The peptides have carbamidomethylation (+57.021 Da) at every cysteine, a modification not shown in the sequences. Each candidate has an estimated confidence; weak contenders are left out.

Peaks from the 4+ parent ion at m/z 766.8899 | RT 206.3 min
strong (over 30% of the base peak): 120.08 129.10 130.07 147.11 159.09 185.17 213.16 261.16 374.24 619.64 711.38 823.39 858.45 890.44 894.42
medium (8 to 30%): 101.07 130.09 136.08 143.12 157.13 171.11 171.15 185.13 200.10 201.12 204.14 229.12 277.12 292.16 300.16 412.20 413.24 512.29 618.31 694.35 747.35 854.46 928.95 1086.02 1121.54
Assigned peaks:
mz,ion
147.11,y1 +K
204.14,y2 +G
261.16,y3 +G
374.24,y4 +I
618.31,y6 +ED
747.35,y7 +E
894.42,y8 +F
890.44,y15++
213.16,b2 +IV
512.29,b6
711.38,b8 +AQ
129.10,y1-H2O
130.09,y1-NH3
858.45,y15-CH4SO++
694.35,b8-NH3
185.17,a2
143.12,internal IG-CO
157.13,internal LA-CO
171.11,internal IG
185.13,internal LA
200.10,internal AQ
201.12,internal VT
229.12,internal DI
277.12,internal FE
101.07,Imm-Q
120.08,Imm-F
159.09,Imm-W
Best match: IVGGNAAQLAQFDPRVTM[+15.9949]WVFEEDIGGK (0.90)
Modifications: oxidation on M18; Elemental formula: C137H210N36O42S; Calculated monoisotopic mass: 3063.5124 Da; Precursor error: +5.9 ppm; Share of listed intensity explained: 75%; Cleavages seen: 11 of 27; Protein's organism: Homo sapiens

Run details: Sample organism: Homo sapiens. Sample details: method: Q Exactive, LC-MS/MS. enzyme=trypsin. Fragmentation: HCD.